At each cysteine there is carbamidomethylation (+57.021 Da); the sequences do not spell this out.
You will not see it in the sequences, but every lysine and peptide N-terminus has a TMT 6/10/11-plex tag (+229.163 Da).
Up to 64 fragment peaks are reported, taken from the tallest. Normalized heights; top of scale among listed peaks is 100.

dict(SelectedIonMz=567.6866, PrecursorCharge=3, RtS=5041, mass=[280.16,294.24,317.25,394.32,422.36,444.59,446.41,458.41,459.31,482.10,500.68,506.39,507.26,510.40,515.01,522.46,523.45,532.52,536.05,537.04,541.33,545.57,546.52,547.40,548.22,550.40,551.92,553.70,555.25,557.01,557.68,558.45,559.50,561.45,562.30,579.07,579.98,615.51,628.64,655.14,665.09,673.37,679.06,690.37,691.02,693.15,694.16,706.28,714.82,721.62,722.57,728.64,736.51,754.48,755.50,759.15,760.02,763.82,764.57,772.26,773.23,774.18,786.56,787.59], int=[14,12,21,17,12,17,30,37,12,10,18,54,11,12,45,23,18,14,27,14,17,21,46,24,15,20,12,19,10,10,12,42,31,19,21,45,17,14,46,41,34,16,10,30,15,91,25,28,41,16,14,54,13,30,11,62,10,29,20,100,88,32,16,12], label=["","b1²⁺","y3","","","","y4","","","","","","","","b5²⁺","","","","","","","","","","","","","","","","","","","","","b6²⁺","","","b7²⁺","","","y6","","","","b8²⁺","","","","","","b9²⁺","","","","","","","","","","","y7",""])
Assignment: KLSQLQVEAAR 0.99
Modified residues: only the fixed ones
Chemical formula: C69[13C]8H135N19[15N]2O21
Theoretical neutral mass: 1700.0350 Da
Error: +1.7 ppm
Explained intensity: 22%
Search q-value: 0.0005
Taxon: Homo sapiens
Neutral mass: 1700.038 Da

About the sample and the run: Species: Homo sapiens. Proximity-labeling proteomics compared the interaction partners of the closely related G protein subunits Gαi1 and Gαi2 to explain why Gαi1 engages targets such as PDZ-RhoGEF more strongly. Labeled proteins were digested on bead, multiplexed with TMT 11-plex and fractionated, so each run mixes all conditions. Proteins were cut into peptides with trypsin. Acquired on Orbitrap Fusion with CID. Fragment m/z values are accurate only to about 0.5.